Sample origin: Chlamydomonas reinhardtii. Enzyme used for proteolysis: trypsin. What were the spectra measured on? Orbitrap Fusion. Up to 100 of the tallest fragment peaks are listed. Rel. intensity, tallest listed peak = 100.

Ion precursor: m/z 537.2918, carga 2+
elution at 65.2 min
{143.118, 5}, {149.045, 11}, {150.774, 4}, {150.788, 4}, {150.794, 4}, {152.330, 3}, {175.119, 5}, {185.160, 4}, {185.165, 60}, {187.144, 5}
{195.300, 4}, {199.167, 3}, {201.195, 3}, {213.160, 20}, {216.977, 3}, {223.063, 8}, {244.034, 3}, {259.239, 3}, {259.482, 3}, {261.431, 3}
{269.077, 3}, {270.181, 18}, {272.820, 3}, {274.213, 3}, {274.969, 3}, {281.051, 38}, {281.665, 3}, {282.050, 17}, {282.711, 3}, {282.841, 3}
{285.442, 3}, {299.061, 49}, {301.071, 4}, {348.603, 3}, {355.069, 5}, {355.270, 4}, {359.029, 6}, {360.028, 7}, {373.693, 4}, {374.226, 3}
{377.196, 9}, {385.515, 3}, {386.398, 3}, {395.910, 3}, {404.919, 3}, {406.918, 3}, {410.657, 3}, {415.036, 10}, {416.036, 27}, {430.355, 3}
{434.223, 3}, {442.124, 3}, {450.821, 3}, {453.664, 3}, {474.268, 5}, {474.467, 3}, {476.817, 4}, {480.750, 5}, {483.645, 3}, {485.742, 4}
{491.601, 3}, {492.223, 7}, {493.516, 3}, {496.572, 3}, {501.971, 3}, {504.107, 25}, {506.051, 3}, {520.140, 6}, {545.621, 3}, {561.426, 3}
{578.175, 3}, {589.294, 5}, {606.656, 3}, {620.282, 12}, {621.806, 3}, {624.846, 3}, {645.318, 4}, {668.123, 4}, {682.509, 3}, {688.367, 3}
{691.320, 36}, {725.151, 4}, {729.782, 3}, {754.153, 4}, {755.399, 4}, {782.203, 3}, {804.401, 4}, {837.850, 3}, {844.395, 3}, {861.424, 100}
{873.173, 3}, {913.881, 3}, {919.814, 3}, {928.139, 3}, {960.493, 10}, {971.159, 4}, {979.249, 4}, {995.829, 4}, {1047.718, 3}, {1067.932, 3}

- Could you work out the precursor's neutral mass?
  Neutral mass: 1072.569 Da; formula: (m/z − 1.00728) × 2.

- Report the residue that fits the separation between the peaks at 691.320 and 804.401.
  The gap comes to 113.081. The residue that fits is leucine or isoleucine (L/I), residue mass 113.084.

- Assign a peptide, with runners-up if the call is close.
  LVGLAQDMAR
How sure: secure

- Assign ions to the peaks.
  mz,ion
175.119,y1
185.165,a2
213.160,b2
270.181,b3
377.196,y3
480.750,y9^2
492.223,y4
620.282,y5
691.320,y6
804.401,y7
844.395,y8-NH3
861.424,y8
960.493,y9

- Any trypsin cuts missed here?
  Count: 0.

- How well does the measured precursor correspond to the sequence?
  The deviation from the calculated m/z of 537.2922 is -0.8 ppm.